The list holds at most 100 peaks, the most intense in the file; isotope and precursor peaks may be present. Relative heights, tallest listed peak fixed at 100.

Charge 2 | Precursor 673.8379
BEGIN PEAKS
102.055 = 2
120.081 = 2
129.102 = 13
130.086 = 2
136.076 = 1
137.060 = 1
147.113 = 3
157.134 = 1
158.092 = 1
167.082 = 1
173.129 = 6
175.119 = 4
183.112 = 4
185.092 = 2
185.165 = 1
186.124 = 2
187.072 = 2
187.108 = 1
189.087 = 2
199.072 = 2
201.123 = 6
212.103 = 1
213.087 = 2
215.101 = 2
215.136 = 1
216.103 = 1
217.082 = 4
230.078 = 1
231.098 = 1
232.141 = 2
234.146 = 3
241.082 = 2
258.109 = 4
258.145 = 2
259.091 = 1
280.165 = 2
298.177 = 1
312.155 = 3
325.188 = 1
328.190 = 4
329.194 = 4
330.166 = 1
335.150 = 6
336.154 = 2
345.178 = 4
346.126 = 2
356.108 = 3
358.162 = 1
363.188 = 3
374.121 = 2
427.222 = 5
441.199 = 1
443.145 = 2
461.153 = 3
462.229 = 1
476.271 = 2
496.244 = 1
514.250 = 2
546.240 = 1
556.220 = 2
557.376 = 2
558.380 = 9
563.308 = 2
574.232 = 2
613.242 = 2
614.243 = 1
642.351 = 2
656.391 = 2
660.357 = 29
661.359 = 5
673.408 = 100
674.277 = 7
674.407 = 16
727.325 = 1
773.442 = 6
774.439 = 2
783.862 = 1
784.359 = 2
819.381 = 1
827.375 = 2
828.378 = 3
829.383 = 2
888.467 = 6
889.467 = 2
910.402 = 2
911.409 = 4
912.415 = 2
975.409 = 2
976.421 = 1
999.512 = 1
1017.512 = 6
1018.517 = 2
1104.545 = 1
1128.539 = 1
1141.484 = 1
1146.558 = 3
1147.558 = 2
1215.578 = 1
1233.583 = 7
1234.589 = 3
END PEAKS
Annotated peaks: [(147.113, "y1+"), (234.146, "y2+"), (363.188, "y3+"), (476.271, "y4+"), (563.308, "y5+"), (660.357, "y6+"), (773.442, "y7+"), (888.467, "y8+"), (1017.512, "y9+"), (1146.558, "y10+"), (1233.583, "y11+"), (201.123, "b2+"), (330.166, "b3+"), (574.232, "b5+"), (129.102, "y1-H2O+"), (130.086, "y1-NH3+"), (345.178, "y3-H2O+"), (642.351, "y6-H2O+"), (1128.539, "y10-H2O+"), (1215.578, "y11-H2O+"), (183.112, "b2-H2O+"), (312.155, "b3-H2O+"), (441.199, "b4-H2O+"), (556.220, "b5-H2O+"), (173.129, "a2+"), (546.240, "a5+"), (167.082, "internal-PS-H2O"), (185.092, "internal-PS"), (189.087, "internal-SE-CO"), (199.072, "internal-SE-H2O"), (217.082, "internal-SE"), (231.098, "internal-EE-CO"), (241.082, "internal-EE-H2O"), (259.091, "internal-EE"), (280.165, "internal-LPS-H2O"), (298.177, "internal-LPS"), (346.126, "internal-SEE"), (356.108, "internal-EED-H2O"), (358.162, "internal-EDL"), (374.121, "internal-EED"), (427.222, "internal-PSIE"), (461.153, "internal-SEED"), (514.250, "internal-PSIES"), (102.055, "Imm-E"), (661.359, "y6+ 13C"), (774.439, "y7+ 13C"), (889.467, "y8+ 13C"), (1018.517, "y9+ 13C"), (1147.558, "y10+ 13C"), (1234.589, "y11+ 13C")]
Interpretation: ISEEDLPSIESK
Chance of being right: 99%
Modifications: none; Elemental formula: C57H95N13O24; Error: -0.0 ppm; Cleavages seen: 11 of 11; Source protein: Threonine--tRNA ligase (thrS, A0AAI8QHB7); Residues: 82-93; Protein's organism: Helicobacter cinaedi; Precursor neutral mass: 1345.661 Da

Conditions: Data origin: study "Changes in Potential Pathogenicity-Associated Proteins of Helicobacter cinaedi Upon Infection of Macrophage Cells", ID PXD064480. Organism of origin: Helicobacter cinaedi CCUG 18818 = ATCC BAA-847. Experimental condition: strain: ATCC BAA-847. Enzymatic digestion was performed using trypsin. Mass spectrometer used: Q Exactive HF.